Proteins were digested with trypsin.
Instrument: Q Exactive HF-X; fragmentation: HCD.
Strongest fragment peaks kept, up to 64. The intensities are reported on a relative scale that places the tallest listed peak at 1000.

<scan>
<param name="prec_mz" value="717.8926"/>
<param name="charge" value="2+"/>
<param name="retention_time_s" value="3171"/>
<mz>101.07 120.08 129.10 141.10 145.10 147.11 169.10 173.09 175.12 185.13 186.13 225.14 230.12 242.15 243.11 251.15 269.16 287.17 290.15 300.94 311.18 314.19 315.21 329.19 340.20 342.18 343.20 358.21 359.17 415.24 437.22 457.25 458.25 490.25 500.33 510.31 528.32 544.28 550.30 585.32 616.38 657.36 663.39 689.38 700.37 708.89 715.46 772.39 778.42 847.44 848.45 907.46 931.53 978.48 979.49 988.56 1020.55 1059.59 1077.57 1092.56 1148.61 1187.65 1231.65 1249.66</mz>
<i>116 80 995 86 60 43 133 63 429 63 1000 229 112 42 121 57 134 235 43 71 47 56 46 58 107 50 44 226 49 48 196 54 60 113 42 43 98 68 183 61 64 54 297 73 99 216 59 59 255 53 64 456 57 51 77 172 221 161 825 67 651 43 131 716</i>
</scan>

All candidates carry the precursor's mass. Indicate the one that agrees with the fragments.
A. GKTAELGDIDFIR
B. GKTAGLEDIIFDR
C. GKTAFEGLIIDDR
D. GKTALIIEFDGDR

GKTAGLEDIIFDR, option B. Tally of matched b and y ions: 14 for A, 20 for B, 9 for C and 9 for D.

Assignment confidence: confident
Peak assignments:
186.13 → b2
1077.57 → y9
1249.66 → y11
1148.61 → y10
907.46 → y7
175.12 → y1
663.39 → y5
778.42 → y6
287.17 → b3
358.21 → b4
1020.55 → y8
708.89 → prec-H2O²⁺
437.22 → y3
550.30 → y4
269.16 → b3-H2O
169.10 → b2-NH3
1231.65 → y11-H2O
230.12 → int(TAG)
340.20 → b4-H2O
528.32 → b6
120.08 → immonium F
689.38 → y12²⁺
173.09 → int(TA)
145.10 → int(TA-CO)
772.39 → b8
329.19 → b7²⁺
657.36 → b7
415.24 → b5
343.20 → int(TAGL)
510.31 → b6-H2O
290.15 → y2
242.15 → int(AGL)
500.33 → a6